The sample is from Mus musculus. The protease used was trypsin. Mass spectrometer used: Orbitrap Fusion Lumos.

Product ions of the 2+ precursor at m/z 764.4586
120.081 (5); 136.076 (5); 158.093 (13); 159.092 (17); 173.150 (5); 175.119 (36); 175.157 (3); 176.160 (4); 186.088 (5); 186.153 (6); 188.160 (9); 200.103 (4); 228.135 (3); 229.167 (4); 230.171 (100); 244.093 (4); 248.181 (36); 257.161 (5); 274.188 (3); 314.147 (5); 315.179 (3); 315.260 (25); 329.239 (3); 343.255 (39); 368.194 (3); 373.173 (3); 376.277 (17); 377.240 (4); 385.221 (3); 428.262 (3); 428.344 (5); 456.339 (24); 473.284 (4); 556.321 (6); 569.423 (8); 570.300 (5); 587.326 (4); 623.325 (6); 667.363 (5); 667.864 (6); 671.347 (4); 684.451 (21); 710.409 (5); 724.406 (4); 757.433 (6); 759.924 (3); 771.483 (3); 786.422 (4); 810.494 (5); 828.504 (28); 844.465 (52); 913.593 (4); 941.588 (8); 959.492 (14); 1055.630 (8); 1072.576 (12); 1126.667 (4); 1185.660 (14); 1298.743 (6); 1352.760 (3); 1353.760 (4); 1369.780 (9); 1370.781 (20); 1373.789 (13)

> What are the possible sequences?
[TMT6plex]-LLLDSGINAQVR
Confidence: near certain

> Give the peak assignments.
y1-NH3+	158.093
y1+	175.119
internal-NA	186.088
internal-AQ	200.103
internal-IN	228.135
cleaved tag	230.171
y2-NH3+	257.161
y2+	274.188
internal-NAQ	314.147
a1+	315.260
b1+	343.255
internal-LDSG	373.173
y3-NH3+	385.221
a2+	428.344
b2+	456.339
y4+	473.284
b3+	569.423
y5-NH3+	570.300
y5+	587.326
b4+	684.451
y7+	757.433
b5+	771.483
b6-H2O+	810.494
b6+	828.504
y8+	844.465
a7+	913.593
b7+	941.588
y9+	959.492
b8+	1055.630
y10+	1072.576
b9+	1126.667
y11+	1185.660

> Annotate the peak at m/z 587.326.
Ion: y5+. m/z: 587.326. Corresponds to the last 5 residues (NAQVR), charge 1+.

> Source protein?
Caskin-1 (Caskin1, Q6P9K8), residues 239 to 250.